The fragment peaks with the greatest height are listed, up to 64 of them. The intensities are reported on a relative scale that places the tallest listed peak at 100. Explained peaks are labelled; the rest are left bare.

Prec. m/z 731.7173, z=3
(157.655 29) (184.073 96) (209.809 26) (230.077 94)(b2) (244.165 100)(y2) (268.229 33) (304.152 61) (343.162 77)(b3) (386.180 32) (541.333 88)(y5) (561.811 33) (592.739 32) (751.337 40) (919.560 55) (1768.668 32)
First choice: NDLMEYAK[Acetyl]QHGIPIPVTPK
Conf.: tentative
Runners-up: none in contention

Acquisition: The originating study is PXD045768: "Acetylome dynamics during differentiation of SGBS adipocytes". Species of origin: Homo sapiens. Recorded for this sample: strain: SGBS; material: differentiating adipocytes (cells); treatment: adipogenic differentiation; extract: acetyl-lysine immunoaffinity enriched peptides. The sample was digested using trypsin. Data acquired on Q Exactive HF.